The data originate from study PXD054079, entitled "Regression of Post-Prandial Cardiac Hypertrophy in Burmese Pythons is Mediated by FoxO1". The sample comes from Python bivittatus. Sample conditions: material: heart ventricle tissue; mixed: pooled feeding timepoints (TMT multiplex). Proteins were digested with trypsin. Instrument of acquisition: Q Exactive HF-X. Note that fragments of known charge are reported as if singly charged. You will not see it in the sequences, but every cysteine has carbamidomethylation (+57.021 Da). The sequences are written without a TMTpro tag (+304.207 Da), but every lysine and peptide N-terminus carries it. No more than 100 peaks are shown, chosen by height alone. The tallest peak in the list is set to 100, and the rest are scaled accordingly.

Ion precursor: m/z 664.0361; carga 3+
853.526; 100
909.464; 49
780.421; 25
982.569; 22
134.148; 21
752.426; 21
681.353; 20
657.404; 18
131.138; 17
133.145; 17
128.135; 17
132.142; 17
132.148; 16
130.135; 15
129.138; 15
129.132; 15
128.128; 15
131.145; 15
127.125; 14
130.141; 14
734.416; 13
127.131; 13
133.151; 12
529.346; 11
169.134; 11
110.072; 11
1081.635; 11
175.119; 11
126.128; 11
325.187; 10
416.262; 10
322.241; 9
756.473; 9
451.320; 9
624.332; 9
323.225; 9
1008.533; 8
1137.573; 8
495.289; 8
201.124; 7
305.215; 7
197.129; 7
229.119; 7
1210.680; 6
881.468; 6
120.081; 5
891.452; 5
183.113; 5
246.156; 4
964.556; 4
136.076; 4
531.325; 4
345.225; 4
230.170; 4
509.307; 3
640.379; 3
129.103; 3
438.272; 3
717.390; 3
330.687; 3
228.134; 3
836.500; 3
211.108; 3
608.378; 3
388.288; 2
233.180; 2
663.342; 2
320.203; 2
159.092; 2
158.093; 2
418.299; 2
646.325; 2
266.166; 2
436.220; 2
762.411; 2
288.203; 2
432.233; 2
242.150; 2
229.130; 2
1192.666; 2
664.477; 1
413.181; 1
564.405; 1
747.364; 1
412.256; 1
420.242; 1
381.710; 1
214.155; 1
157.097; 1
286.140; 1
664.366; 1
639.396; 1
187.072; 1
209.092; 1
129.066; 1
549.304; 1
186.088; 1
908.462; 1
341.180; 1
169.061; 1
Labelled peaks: 126.128: reporter | 127.125: reporter | 127.131: reporter | 128.128: reporter | 128.135: reporter | 129.103: GV-CO internal | 129.132: reporter | 129.138: reporter | 130.135: reporter | 130.141: reporter | 131.138: reporter | 131.145: reporter | 132.142: reporter | 132.148: reporter | 133.145: reporter | 133.151: reporter | 134.148: reporter | 157.097: GV internal | 158.093: y1-NH3 | 159.092: W immonium | 169.061: EG-H2O internal | 169.134: PV-CO internal | 175.119: y1 | 187.072: EG internal | 197.129: PV internal | 201.124: VE-CO internal | 211.108: VE-H2O internal | 214.155: QL-CO internal | 228.134: VQ internal | 229.119: VE internal | 229.130: y2-NH3 | 242.150: QL internal | 246.156: y2 | 286.140: EGV internal | 305.215: intact tag | 325.187: PVQ internal | 345.225: y3 | 412.256: VQLA internal | 416.262: y4 | 438.272: PVQL internal | 495.289: b1 | 509.307: PVQLA internal | 529.346: y5 | 608.378: PVQLAV internal | 624.332: b2 | 640.379: y6-NH3 | 657.404: y6 | 681.353: b3 | 752.426: a4 | 756.473: y7 | 762.411: b4-H2O | 780.421: b4 | 836.500: y8-NH3 | 853.526: y8 | 881.468: a5 | 891.452: b5-H2O | 909.464: b5 | 964.556: y9-H2O | 982.569: y9 | 1008.533: b6 | 1081.635: y10 | 1137.573: b7 | 1192.666: y11-H2O | 1210.680: y11
Putative peptide: W[Trp->Kynurenin]EGVEVEPVQLAVAR (90%)
Modifications: oxidation to kynurenine on W1 | Matched intensity: 86% | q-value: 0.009 | Observed mass: 1989.086 Da